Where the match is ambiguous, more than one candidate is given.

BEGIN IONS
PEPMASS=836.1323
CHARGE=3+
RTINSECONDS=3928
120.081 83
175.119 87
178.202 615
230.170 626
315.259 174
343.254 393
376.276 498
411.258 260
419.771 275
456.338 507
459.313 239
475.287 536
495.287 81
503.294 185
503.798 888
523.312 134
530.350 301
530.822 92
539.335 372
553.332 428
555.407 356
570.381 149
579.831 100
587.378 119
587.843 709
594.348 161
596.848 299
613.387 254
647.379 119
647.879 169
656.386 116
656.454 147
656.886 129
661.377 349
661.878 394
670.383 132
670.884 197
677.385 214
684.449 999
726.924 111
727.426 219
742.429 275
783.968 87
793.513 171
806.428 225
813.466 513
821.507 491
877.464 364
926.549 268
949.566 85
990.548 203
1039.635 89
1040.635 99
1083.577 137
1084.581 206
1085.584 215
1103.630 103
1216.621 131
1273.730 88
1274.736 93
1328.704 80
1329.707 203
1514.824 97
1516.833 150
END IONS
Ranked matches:
- (+229.16)-LLVEHQGVSFLLAEM(+15.99)AM(+15.99)K(+229.16): 99%
Elemental formula: C107[13C]8H190N24[15N]2O31S2
Mass error: +0.4 ppm
Explained intensity: 65%
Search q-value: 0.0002
From protein: Medium-chain specific acyl-CoA dehydrogenase, mitochondrial (Acadm, P45952)
Observed mass: 2505.375 Da
Annotated peaks:
684.449: b4+
503.798: b7++
587.843: b9-H2O++
230.170: tag ion
475.287: b6++
456.338: b2+
376.276: y1+
821.507: b5+
553.332: b8++
661.878: b10-H2O++ isotope
343.254: b1+
877.464: y6-CH4SO+
555.407: b3+
661.377: b10-H2O++
530.350: y3-CH4SO+
596.848: b9++
411.258: b5++
459.313: y2-CH4SO+
806.428: y5-CH4SO+
677.385: y4-CH4SO+
990.548: y7-CH4SO+
670.884: b10++ isotope
315.259: a1+
793.513: a5+
594.348: y3+
656.454: a4+
523.312: y2+
670.383: b10++
726.924: b11++
1103.630: y8-CH4SO+
949.566: b6+
120.081: imm. F
495.287: b7-NH3++

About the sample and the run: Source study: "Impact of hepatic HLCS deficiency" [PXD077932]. The material is from Mus musculus. Conditions of this sample: run type: fraction series; material: liver; genotype: Hlcs floxed; time: 24 h fasted; tmt mix: eGFP-injected control and iCre-injected Hlcs liver knockout; fraction: 11. Digested with trypsin. The peptide ions were fragmented by HCD; the mass spectrometer was Orbitrap Fusion Lumos.